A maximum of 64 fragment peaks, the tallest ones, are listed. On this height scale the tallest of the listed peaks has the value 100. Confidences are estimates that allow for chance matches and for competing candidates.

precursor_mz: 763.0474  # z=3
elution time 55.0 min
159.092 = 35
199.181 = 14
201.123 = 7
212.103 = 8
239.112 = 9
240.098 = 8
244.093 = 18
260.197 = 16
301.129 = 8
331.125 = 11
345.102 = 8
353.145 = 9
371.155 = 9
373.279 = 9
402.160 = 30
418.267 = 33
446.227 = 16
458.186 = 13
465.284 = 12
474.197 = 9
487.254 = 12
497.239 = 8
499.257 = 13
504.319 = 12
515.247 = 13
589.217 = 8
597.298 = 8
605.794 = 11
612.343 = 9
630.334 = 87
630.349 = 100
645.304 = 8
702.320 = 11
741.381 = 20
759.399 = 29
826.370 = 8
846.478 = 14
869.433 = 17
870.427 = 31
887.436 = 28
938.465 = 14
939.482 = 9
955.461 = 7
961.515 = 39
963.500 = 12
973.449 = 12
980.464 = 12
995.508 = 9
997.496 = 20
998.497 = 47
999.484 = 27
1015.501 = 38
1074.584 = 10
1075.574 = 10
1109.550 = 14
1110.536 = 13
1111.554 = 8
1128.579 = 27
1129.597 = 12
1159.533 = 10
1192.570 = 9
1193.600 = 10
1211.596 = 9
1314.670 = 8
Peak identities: {"159.092": "imm. W", "201.123": "y4-NH3++", "244.093": "QD internal", "260.197": "y2", "301.129": "NW internal", "331.125": "SQD internal", "371.155": "PDGT internal", "402.160": "b4", "418.267": "y4", "487.254": "a5", "497.239": "b5-H2O", "499.257": "y9-H2O++", "515.247": "b5", "612.343": "y6-H2O", "630.349": "y6", "741.381": "y7-H2O", "759.399": "y7", "869.433": "y8-H2O", "870.427": "y8-NH3", "887.436": "y8", "955.461": "b10-H2O", "973.449": "b10", "997.496": "y9-H2O", "998.497": "y9-NH3", "1015.501": "y9", "1111.554": "y10-NH3", "1128.579": "y10", "1159.533": "b11", "1314.670": "y11"}
Peptide call: ASQDIGSSLNWLQQEPDGTIK 99%
Mods: none
Formula: C98H155N27O36
Mass error: +3.3 ppm
Explained intensity: 56%
Backbone bonds with an ion: 10 of 20
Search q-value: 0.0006
Stretches of unproven order: A1-D4, G6-N10, P16-D17, G18-T19, I20-K21

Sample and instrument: Sample species: Mus musculus. Sample details: material: plasma-derived exosomes; treatment: untreated. Protein cleavage by trypsin. Acquisition was done on Q Exactive.